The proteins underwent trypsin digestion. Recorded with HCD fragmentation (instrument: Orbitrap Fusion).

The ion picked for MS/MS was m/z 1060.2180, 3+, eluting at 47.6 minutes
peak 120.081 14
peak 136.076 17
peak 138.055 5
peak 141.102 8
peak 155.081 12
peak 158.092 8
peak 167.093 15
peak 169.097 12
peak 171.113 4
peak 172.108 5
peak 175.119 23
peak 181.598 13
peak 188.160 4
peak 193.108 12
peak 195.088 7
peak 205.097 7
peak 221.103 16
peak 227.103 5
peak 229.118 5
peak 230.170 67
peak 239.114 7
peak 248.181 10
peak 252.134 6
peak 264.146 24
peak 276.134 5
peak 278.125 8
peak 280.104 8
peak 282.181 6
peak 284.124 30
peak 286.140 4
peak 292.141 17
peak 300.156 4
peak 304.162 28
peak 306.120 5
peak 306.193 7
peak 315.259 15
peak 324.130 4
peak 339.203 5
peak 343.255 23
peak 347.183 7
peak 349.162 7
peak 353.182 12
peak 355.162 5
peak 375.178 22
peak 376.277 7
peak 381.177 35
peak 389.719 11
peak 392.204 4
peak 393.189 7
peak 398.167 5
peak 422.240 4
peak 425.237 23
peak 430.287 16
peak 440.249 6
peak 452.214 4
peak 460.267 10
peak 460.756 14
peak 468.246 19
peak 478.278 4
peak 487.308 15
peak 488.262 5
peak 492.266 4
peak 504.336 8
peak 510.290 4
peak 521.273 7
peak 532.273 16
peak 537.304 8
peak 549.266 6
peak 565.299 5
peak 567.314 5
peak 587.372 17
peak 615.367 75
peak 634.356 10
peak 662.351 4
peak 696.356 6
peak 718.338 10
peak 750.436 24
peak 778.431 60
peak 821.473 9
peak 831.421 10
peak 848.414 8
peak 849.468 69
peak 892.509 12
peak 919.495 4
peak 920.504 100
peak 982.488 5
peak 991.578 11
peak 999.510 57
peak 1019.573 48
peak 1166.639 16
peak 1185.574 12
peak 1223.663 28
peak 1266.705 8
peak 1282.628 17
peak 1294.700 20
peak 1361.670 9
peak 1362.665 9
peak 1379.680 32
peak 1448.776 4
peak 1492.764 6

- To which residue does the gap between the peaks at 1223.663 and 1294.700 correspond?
  The interval measures 71.037 and matches alanine (A), residue mass 71.037.

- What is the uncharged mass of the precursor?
  3177.632 Da, i.e. (m/z − 1.00728) × 3.

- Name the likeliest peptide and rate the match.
  * [TMT6plex]-LSGQYAAVFGAPGHTLPPGEPALGEVEER [99%]

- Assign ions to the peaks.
  120.08 [immonium F], 136.08 [immonium Y], 141.10 [int AP-CO], 155.08 [int PG], 158.09 [y1-NH3], 167.09 [int GH-CO], 169.10 [int AP], 171.11 [int AV], 175.12 [y1], 195.09 [int GH], 205.10 [int FG], 221.10 [int HT-H2O], 227.10 [int EP], 229.12 [int EV], 230.17 [intact tag], 239.11 [int HT], 252.13 [int PPG], 276.13 [int FGA], 282.18 [int PAL], 284.12 [int PGE], 286.14 [int GEV], 292.14 [int PGH], 300.16 [int LGE], 304.16 [y2], 315.26 [a1], 339.20 [int PALG], 343.26 [b1], 355.16 [int GEPA], 381.18 [int PPGE], 393.19 [int PGHT], 430.29 [b2], 452.21 [int PGEPA], 468.25 [int PALGE], 487.31 [b3], 532.27 [y4], 549.27 [int PPGEPA], 565.30 [int PGEPAL], 567.31 [int PALGEV], 587.37 [a4], 615.37 [b4], 718.34 [y6], 750.44 [a5], 778.43 [b5], 821.47 [a6], 831.42 [y7], 849.47 [b6], 892.51 [a7], 920.50 [b7], 982.49 [y9-NH3], 991.58 [a8], 999.51 [y9], 1019.57 [b8], 1166.64 [b9], 1185.57 [y11], 1223.66 [b10], 1266.71 [a11], 1282.63 [y12], 1294.70 [b11], 1361.67 [y13-H2O], 1362.67 [y13-NH3], 1379.68 [y13], 1448.78 [b13], 1492.76 [y14]

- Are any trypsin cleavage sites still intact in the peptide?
  Missed cleavages: none.

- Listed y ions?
  y1, y2, y4, y6, y7, y9, y11, y12, y13 and y14.

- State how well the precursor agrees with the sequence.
  With a calculated m/z of 1060.2172, the error comes to +0.8 ppm.

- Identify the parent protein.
  Microtubule-associated protein 1A (Map1a, P34926), residues 949 to 977 (other genes whose proteins hold it: 2).